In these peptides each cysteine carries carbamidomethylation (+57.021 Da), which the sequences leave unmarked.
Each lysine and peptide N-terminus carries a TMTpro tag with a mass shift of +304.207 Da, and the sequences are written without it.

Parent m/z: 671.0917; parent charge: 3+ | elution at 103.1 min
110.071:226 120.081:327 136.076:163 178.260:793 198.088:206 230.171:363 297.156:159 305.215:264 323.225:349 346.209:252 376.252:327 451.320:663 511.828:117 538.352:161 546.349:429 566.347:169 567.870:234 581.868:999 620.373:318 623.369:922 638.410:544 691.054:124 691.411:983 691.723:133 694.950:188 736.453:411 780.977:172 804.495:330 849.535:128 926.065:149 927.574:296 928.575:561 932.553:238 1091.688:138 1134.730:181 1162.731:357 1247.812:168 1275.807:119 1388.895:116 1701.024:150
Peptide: LRYGLLAAILGDK
Estimated confidence: very high, 99%
Close rivals: none found
PTMs: only the fixed ones
Calculated monoisotopic mass: 2010.2487 Da
Mass error: +2.3 ppm
Matched intensity: 47%
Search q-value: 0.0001
From protein: NADH dehydrogenase [ubiquinone] 1 alpha subcomplex subunit 10, mitochondrial (Ndufa10, Q99LC3)
Location: 36-48
Taxon: Mus musculus
Precursor neutral mass: 2010.253 Da
Residues the ladder does not order: L1-A7
Peak assignments:
451.320  y1+
566.347  y2+
623.369  y3+
736.453  y4+
849.535  y5+
1091.688  b7+
546.349  b7++
1162.731  b8+
581.868  b8++
1275.807  b9+
638.410  b9++
1388.895  b10+
694.950  b10++
780.977  b12++
1134.730  a8+
1247.812  a9+
136.076  Y immonium
305.215  cleaved tag

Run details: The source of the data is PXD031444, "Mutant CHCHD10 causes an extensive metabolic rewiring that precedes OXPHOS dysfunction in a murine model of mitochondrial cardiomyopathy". The sample was prepared from Mus musculus. Conditions of this sample: material: heart. Protein cleavage by trypsin. Run on Orbitrap Fusion Lumos, fragmented with HCD.